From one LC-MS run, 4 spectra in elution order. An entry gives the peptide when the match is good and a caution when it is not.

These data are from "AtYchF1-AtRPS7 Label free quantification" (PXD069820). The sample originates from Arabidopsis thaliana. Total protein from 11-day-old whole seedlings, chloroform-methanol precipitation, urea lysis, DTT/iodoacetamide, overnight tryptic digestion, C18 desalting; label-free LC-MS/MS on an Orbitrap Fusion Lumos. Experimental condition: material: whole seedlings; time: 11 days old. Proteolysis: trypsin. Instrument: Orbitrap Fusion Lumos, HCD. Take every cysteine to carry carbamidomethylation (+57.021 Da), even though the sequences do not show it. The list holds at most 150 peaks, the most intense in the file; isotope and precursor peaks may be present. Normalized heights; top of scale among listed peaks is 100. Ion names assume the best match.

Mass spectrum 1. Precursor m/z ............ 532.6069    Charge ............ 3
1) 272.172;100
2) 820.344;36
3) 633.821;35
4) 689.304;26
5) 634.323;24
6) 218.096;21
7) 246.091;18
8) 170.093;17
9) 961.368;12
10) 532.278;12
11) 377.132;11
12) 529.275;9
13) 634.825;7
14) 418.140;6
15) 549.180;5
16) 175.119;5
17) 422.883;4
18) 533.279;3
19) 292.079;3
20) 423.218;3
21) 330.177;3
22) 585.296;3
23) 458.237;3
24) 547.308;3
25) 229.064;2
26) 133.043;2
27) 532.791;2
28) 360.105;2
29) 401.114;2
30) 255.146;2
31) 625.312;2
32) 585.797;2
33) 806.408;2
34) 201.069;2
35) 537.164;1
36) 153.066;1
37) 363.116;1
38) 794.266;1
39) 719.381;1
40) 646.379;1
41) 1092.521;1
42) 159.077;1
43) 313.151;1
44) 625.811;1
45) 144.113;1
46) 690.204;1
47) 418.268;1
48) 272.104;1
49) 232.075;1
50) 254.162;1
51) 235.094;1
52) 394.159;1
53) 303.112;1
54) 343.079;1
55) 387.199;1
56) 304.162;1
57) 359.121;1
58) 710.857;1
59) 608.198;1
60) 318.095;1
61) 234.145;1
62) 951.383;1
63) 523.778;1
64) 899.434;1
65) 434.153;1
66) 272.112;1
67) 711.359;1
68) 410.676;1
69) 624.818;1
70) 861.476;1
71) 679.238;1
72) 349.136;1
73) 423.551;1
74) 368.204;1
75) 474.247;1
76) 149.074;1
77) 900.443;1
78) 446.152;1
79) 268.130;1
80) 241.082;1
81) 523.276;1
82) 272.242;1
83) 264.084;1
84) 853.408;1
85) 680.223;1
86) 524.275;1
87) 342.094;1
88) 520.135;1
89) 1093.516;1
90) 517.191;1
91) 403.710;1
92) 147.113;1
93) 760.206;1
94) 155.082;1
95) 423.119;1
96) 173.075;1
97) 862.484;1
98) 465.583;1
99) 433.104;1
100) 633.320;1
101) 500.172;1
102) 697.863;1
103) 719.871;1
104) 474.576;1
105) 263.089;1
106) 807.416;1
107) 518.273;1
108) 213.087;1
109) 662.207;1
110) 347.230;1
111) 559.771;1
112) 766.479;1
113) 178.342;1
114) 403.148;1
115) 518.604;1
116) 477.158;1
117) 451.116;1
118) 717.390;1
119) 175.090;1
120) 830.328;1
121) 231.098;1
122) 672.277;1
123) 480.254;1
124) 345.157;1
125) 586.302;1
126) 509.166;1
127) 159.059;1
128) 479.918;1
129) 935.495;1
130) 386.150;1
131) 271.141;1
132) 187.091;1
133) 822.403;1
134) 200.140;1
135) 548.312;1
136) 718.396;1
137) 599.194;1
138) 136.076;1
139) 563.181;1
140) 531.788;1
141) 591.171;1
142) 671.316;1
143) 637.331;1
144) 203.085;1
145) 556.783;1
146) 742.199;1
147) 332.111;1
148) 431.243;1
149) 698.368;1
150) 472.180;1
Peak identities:
mz,ion
175.12,y1 +R
899.43,y9
556.78,y11++ +GR
585.30,y12++ +G
633.82,y13++ +P
422.88,y13+++
479.92,y14+++ +K[Carbamyl]
159.08,b2 +SA
330.18,b3 +K[Carbamyl]
271.14,b6++ +PGG
624.82,y13-H2O++
625.31,y13-NH3++
710.86,y14-NH3++
313.15,b3-NH3
423.22,y13+++ isotope
423.55,y13+++ 2nd isotope
480.25,y14+++ isotope
585.80,y12++ isotope
586.30,y12++ 2nd isotope
625.81,y13-NH3++ isotope
634.32,y13++ isotope
634.83,y13++ 2nd isotope
711.36,y14-NH3++ isotope
900.44,y9 isotope
Suggested sequence: SAK[Carbamyl]PGGRPFGGPPGDR
Est. probability: 35%
Alternatives: none found

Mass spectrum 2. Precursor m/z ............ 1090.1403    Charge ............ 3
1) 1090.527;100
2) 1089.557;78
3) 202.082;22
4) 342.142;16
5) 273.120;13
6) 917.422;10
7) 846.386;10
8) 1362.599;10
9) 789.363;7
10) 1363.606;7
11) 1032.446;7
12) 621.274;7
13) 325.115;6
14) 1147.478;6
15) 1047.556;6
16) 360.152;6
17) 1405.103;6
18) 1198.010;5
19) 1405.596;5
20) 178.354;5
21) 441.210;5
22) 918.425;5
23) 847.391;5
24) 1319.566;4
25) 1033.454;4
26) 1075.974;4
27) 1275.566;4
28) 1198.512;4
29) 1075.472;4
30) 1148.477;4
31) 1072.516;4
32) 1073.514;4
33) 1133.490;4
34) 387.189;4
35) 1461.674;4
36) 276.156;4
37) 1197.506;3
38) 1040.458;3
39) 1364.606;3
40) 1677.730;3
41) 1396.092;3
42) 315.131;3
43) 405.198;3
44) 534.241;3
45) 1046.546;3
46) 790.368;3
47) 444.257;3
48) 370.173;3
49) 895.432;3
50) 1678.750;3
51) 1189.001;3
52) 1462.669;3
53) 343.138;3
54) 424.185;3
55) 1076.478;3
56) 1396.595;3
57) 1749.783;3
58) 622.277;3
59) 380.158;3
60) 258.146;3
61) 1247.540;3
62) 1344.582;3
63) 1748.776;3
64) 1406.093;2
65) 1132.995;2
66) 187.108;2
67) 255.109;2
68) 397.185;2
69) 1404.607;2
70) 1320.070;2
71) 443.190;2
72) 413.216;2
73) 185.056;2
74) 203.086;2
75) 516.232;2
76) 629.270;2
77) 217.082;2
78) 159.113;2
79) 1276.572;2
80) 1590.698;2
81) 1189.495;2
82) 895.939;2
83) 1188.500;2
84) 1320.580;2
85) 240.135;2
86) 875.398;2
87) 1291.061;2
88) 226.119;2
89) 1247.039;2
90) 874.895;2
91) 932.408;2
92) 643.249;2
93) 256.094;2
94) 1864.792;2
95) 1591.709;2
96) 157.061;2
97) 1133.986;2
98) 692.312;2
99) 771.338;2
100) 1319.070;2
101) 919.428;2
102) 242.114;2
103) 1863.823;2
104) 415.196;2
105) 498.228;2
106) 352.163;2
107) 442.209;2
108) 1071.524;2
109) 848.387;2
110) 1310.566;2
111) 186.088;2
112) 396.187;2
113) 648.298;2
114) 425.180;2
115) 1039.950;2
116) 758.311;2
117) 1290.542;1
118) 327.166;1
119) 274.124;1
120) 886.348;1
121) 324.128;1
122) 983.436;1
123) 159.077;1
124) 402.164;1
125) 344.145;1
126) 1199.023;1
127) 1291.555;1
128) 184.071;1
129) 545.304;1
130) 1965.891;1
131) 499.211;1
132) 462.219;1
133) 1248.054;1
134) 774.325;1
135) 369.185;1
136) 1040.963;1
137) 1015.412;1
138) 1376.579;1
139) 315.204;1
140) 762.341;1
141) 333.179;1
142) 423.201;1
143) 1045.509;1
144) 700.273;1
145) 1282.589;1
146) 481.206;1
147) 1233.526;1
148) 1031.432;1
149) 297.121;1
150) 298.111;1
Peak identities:
mz,ion
276.16,y2 +EK
405.20,y3 +E
534.24,y4 +E
621.27,y5 +S
692.31,y6 +A
789.36,y7 +P
846.39,y8 +G
917.42,y9 +A
1032.45,y10 +D
1147.48,y11 +D
1275.57,y12 +K
1362.60,y13 +S
1461.67,y14 +V
1590.70,y15 +E
1677.73,y16 +S
1748.78,y17 +A
874.90,y17++
1863.82,y18 +D
932.41,y18++
1039.95,y20++ +NT
1075.47,y21++ +A
1133.00,y22++ +D
1197.51,y23++ +E
1247.04,y24++ +V
1290.54,y25++ +S
1319.07,y26++ +G
1376.58,y27++ +N[Deamidated]
1405.10,y28++ +G
202.08,b2 +SN
273.12,b3 +A
360.15,b4 +S
1404.61,b15
258.15,y2-H2O
387.19,y3-H2O
516.23,y4-H2O
1015.41,y10-NH3
1344.58,y13-H2O
1031.43,y20-NH3++
1188.50,y23-H2O++
1310.57,y26-NH3++
1396.09,y28-H2O++
184.07,b2-H2O
185.06,b2-NH3
255.11,b3-H2O
256.09,b3-NH3
342.14,b4-H2O
441.21,b5-H2O
498.23,b6-H2O
499.21,b6-NH3
159.08,internal AS
159.11,internal SV-CO
186.09,internal NA
187.11,internal SV
217.08,internal TD
226.12,internal AGP
315.20,internal VSK
344.15,internal VED
402.16,internal DANT
203.09,b2 isotope
274.12,b3 isotope
622.28,y5 isotope
790.37,y7 isotope
847.39,y8 isotope
848.39,y8 2nd isotope
875.40,y17++ isotope
918.43,y9 isotope
919.43,y9 2nd isotope
1033.45,y10 isotope
1040.46,y20++ isotope
1040.96,y20++ 2nd isotope
1075.97,y21++ isotope
1076.48,y21++ 2nd isotope
1133.49,y22++ isotope
1133.99,y22++ 2nd isotope
1148.48,y11 isotope
1189.00,y23-H2O++ isotope
1189.50,y23-H2O++ 2nd isotope
1198.01,y23++ isotope
1198.51,y23++ 2nd isotope
1199.02,y23++ 3rd isotope
1247.54,y24++ isotope
1276.57,y12 isotope
1319.57,y26++ isotope
1320.07,y26++ 2nd isotope
1320.58,y26++ 3rd isotope
1363.61,y13 isotope
1364.61,y13 2nd isotope
1396.60,y28-H2O++ isotope
1405.60,y28++ isotope
1406.09,y28++ 2nd isotope
1462.67,y14 isotope
1591.71,y15 isotope
1749.78,y17 isotope
Suggested sequence: SNASVGN[Deamidated]GSVEDANTDASEVSKDDAGPASEEEK as its M+1 isotope
Est. probability: 70%
Alternatives: SNASVGNGSVEDANTDASEVSKDDAGPASEEEK as its M+2 isotope, 20%
A deamidated peptide is hard to tell from a heavier isotope of the unmodified one.
Species: Arabidopsis thaliana

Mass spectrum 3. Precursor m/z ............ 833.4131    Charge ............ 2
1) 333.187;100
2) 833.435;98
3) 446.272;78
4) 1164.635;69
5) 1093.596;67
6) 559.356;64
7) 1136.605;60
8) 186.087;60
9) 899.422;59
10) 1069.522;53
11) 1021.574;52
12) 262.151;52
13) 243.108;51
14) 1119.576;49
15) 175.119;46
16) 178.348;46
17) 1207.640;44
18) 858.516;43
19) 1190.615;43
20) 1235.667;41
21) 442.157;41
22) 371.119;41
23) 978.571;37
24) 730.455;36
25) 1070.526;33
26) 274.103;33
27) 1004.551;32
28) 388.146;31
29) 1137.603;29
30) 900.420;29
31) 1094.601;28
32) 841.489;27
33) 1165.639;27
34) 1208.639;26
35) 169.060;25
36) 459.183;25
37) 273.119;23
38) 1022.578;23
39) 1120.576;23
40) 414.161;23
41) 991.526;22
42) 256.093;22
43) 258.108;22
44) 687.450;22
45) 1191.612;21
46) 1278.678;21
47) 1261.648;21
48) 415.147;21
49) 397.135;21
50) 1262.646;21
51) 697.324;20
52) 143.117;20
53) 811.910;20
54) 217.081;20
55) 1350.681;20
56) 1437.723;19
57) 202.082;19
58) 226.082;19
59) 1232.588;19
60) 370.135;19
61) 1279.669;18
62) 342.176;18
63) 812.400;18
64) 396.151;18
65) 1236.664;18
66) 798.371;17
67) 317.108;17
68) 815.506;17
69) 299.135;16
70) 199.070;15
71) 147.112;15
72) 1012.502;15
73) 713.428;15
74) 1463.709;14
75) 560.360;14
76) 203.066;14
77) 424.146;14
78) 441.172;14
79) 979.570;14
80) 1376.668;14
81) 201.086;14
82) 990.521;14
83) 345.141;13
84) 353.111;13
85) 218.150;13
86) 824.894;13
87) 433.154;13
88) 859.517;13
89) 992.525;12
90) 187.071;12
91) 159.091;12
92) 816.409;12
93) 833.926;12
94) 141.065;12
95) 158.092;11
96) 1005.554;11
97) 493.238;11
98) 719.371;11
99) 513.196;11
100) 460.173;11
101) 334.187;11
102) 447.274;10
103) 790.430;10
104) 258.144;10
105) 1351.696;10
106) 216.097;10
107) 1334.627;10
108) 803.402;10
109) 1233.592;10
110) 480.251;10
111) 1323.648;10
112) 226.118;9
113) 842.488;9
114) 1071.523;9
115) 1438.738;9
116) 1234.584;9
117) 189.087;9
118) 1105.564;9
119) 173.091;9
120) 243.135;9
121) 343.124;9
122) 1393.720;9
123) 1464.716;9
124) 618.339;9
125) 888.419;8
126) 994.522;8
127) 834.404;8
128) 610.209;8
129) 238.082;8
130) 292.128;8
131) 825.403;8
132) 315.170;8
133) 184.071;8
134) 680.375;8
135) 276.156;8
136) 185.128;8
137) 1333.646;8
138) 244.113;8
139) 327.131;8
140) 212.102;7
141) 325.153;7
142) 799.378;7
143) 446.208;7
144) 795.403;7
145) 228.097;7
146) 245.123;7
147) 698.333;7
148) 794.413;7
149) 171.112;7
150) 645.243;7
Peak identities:
mz,ion
175.12,y1 +R
262.15,y2 +S
333.19,y3 +A
446.27,y4 +L
559.36,y5 +L
730.46,y6 +K[Carbamyl]
858.52,y7 +Q
1021.57,y8 +Y
1136.61,y9 +D
1207.64,y10 +A
1278.68,y11 +A
186.09,b2 +AN
273.12,b3 +S
388.15,b4 +D
459.18,b5 +A
645.24,b7 +AD
1333.65,b12
713.43,y6-NH3
841.49,y7-NH3
1004.55,y8-NH3
1119.58,y9-NH3
1190.62,y10-NH3
1261.65,y11-NH3
1376.67,y12-NH3
1463.71,y13-NH3
169.06,b2-NH3
256.09,b3-NH3
370.14,b4-H2O
371.12,b4-NH3
441.17,b5-H2O
442.16,b5-NH3
513.20,b6-NH3
158.09,a2
245.12,a3
824.89,prec-NH3++
184.07,internal NS-H2O
185.13,internal LA
187.07,internal DA
202.08,internal NS
203.07,internal SD
258.11,internal DAA
274.10,internal SDA
292.13,internal YQ
317.11,internal NSD
345.14,internal SDAA
334.19,y3 isotope
447.27,y4 isotope
560.36,y5 isotope
825.40,prec-NH3++ isotope
842.49,y7-NH3 isotope
859.52,y7 isotope
1005.55,y8-NH3 isotope
1022.58,y8 isotope
1120.58,y9-NH3 isotope
1137.60,y9 isotope
1191.61,y10-NH3 isotope
1208.64,y10 isotope
1262.65,y11-NH3 isotope
1464.72,y13-NH3 isotope
Suggested sequence: ANSDAADYQK[Carbamyl]LLASR
Est. probability: 90%
Alternatives: none found
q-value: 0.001

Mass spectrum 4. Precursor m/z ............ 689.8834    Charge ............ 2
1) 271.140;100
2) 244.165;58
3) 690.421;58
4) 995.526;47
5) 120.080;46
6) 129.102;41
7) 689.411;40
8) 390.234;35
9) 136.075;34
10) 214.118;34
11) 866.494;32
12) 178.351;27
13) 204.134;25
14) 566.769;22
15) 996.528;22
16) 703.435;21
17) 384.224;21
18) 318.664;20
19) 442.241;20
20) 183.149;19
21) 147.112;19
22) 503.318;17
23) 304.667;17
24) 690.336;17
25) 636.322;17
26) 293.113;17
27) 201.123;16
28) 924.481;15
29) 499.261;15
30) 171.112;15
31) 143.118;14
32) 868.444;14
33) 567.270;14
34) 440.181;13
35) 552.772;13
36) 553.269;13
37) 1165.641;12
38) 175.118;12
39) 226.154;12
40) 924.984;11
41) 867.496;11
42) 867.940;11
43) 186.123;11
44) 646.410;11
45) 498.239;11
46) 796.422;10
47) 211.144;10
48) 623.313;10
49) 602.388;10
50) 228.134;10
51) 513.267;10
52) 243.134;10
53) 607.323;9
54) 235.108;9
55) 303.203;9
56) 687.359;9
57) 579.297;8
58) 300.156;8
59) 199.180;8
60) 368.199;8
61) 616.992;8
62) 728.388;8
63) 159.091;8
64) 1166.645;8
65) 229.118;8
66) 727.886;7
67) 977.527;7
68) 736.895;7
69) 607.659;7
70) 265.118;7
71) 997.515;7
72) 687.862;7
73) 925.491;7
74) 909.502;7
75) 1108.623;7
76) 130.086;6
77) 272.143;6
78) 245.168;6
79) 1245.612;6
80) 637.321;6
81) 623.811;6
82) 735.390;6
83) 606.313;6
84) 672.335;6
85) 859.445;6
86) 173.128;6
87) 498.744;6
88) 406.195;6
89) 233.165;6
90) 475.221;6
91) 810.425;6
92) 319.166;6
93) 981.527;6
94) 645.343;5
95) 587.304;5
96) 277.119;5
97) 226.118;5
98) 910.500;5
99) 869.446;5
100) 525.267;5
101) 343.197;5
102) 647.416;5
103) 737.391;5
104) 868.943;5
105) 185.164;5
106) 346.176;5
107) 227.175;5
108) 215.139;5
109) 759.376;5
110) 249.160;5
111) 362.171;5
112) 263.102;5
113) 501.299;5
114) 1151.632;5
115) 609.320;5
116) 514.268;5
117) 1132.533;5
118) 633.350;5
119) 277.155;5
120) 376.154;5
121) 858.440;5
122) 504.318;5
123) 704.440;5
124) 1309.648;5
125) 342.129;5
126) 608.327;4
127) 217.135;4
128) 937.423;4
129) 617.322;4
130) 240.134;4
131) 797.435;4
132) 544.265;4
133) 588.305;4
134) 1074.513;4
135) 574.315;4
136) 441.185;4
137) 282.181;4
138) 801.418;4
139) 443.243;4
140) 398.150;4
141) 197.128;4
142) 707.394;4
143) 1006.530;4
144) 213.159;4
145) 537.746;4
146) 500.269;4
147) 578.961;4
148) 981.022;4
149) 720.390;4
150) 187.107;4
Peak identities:
mz,ion
147.11,y1 +K
204.13,y2 +G
303.20,y3 +V
390.23,y4 +S
503.32,y5 +I
602.39,y6 +V
703.44,y7 +T
866.49,y8 +Y
1108.62,y10 +LE
1165.64,y11 +G
214.12,b2 +[Carbamyl]-GL
271.14,b3 +G
384.22,b4 +L
513.27,b5 +E
129.10,y1-H2O
130.09,y1-NH3
187.11,y2-NH3
977.53,y9-H2O
574.32,y11-H2O++
858.44,b8-H2O
186.12,a2
300.16,internal GLE
406.20,internal LEY
136.08,immonium Y
272.14,b3 isotope
504.32,y5 isotope
514.27,b5 isotope
704.44,y7 isotope
867.50,y8 isotope
1166.65,y11 isotope
Suggested sequence: [Carbamyl]-GLGLEYTVISVGK
Est. probability: 85%
Alternatives: none found
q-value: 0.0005